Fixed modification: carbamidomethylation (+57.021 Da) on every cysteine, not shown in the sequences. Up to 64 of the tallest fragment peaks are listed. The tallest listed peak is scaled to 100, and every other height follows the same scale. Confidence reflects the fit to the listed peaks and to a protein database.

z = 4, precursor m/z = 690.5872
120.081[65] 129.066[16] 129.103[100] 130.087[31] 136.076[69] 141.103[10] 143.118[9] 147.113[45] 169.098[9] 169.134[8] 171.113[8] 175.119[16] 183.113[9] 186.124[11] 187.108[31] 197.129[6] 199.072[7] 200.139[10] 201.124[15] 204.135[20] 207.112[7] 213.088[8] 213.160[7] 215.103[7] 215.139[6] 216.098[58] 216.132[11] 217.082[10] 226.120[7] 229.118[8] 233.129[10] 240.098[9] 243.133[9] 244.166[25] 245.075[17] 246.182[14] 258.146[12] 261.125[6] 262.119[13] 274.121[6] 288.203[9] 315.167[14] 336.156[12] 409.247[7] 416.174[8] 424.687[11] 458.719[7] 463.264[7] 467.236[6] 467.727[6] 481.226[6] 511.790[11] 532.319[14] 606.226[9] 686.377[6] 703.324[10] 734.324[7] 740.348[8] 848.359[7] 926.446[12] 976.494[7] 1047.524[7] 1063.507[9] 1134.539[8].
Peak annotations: 147.113 y1 +K, 246.182 y2 +V, 409.247 y3 +Y, 740.348 y6 +SED, 926.446 y8 +SV, 1063.507 y9 +H, 1134.539 y10 +A, 129.103 y1-H2O, 130.087 y1-NH3, 240.098 b2-H2O, 606.226 b5-H2O, 734.324 b6-H2O, 848.359 b7-H2O, 424.687 b7-H2O 2+, 481.226 b8-H2O 2+, 258.146 int(SGI), 120.081 imm(F), 136.076 imm(Y)
Ranked matches: {"EQNHDKNIFSGIIEAHSVSEDYVK": 0.90}
Theoretical neutral mass: 2758.3198 Da
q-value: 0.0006
Protein: Hexokinase family protein (TDE_2469, Q73JR5)
Protein positions: 322-345
Species: Treponema denticola
Observed mass: 2758.320 Da
Order not shown by the fragments: E1-E14, S17-V18, S19-D21

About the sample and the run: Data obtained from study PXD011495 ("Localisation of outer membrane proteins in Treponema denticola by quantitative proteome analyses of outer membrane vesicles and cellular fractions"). The sample analysed here came from Treponema denticola ATCC 35405. SDS-PAGE for 6 min, in-gel trypsin digestion, Orbitrap (Q Exactive) LC-MS/MS, label-free quantification with MaxQuant. Experimental condition: strain: ATCC 35405. Protease: trypsin. Fragmentation: HCD; instrument: Q Exactive.